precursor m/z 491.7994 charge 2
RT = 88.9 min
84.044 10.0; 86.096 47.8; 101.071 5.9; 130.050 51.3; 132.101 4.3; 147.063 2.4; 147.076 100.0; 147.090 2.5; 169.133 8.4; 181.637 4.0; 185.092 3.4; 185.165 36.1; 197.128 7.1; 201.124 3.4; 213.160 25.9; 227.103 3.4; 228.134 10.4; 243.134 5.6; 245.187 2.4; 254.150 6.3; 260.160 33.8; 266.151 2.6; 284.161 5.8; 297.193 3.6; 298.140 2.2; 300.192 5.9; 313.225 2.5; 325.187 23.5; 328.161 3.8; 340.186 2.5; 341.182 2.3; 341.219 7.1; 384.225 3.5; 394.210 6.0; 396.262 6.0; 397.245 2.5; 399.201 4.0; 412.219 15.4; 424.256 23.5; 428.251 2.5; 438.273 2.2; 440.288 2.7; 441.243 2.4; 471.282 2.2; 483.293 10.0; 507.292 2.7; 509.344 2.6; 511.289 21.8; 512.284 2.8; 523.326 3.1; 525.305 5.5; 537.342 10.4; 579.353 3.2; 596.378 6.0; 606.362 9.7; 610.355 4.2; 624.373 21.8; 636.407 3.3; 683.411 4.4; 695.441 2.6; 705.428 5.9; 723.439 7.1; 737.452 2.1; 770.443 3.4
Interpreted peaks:
Imm-Q-NH3	84.044
Imm-L/I	86.096
Imm-Q	101.071
y1-NH3	130.050
y1	147.076
internal PV-CO	169.133
internal SP	185.092
a2	185.165
internal PV	197.128
internal LS	201.124
b2	213.160
internal VGA	228.134
y2-NH3	243.134
internal PVG	254.150
y2	260.160
internal SPV-H2O	266.151
internal SPV	284.161
b3	300.192
internal PVGA	325.187
internal SPVG	341.182
y3-H2O	341.219
b4	397.245
internal PVGAV	424.256
internal PVGAVL	537.342
a7	596.378
b7-H2O	606.362
b7	624.373
y7	683.411
a8	695.441
b8-H2O	705.428
b8	723.439
y8	770.443
Top candidate: VLSPVGAVLQ
Conf.: confident
PTMs: none
Mass error: -1.7 ppm
Explained intensity: 78%
Bond coverage: 6 of 9
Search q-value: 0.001
Observed mass: 981.584 Da
Cleavage: one end was not made by the enzyme
Residues whose order the peaks leave open: V1-L2, V5-A7

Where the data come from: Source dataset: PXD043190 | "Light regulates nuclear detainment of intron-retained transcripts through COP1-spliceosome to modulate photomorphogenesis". organism=Arabidopsis thaliana. Conditions of this sample: genotype: DCS2 overexpression (YFP tag); treatment: immunoprecipitation bait DCS2 (YFP tag). Proteolysis was carried out with trypsin. How were the spectra acquired? On Orbitrap Fusion, using HCD.